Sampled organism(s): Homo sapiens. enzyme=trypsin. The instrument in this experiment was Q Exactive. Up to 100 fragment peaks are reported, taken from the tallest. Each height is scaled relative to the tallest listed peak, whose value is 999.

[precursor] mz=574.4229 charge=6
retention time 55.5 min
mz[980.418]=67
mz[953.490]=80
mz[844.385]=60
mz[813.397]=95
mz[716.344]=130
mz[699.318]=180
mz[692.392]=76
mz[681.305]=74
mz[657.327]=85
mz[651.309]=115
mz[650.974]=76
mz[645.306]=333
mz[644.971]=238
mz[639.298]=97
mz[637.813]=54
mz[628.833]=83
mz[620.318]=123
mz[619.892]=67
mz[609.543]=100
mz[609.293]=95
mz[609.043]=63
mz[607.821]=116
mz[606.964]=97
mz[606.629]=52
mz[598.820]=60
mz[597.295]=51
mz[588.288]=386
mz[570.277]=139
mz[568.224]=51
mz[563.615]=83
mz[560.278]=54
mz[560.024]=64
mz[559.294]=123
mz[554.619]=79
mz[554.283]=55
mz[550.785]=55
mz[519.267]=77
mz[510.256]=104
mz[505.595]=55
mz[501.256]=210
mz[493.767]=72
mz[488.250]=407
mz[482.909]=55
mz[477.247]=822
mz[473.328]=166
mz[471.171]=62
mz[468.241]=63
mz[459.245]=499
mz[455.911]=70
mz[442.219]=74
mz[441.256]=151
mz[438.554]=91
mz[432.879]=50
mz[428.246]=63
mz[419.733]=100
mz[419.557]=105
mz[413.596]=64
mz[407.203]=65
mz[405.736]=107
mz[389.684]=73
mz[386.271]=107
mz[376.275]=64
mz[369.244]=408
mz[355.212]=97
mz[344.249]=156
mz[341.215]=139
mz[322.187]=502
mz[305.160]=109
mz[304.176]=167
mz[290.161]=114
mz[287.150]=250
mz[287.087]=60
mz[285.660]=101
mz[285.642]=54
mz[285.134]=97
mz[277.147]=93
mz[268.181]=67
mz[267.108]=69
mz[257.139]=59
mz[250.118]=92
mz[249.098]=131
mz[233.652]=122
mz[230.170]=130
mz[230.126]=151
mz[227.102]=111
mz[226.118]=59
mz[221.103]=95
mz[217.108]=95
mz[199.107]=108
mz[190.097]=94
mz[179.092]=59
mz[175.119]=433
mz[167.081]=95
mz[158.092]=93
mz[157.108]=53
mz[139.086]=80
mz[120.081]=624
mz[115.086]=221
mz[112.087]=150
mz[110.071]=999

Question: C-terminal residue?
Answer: Residue: arginine (R).

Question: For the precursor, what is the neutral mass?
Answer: First m/z − 1.00728, then × 6: 3440.494 Da.

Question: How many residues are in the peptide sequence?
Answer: The peptide has 24 residues.

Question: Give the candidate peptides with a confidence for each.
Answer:
1. [TMT6plex]-RPPEEDFRHS[Phospho]PEEDFRQS[Phospho]PQEHFR 0.99

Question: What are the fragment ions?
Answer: 175.119 y1, 322.187 y2, 459.245 y3, 230.126 y3^2, 588.288 y4, 716.344 y5, 813.397 y6, 407.203 y6^2, 386.271 b1, 355.212 b4^2, 419.733 b5^2, 953.490 b6, 477.247 b6^2, 550.785 b7^2, 628.833 b8^2, 419.557 b8^3, 157.108 y1-18, 158.092 y1-17, 304.176 y2-18, 305.160 y2-17, 442.219 y3-17, 570.277 y4-18, 285.642 y4-18^2, 699.318 y5-17, 657.327 y10-98^2, 233.652 b2-17^2, 692.392 b4-17, 468.241 b6-18^2, 620.318 b8-17^2, 199.107 int PE-28, 226.118 int PQ, 227.102 int PE, 249.098 int EH-18, 257.139 int HF-28, 267.108 int EH, 285.134 int HF, 471.171 int PEED, 568.224 int PPEED, 110.071 immonium H, 112.087 immonium R-17, 120.081 immonium F, 230.170 tag ion

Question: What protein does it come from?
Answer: RNA-binding protein 12B (RBM12B, Q8IXT5), residues 701 to 724.

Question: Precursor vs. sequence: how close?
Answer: m/z (calc) = 574.4227; error = +0.3 ppm.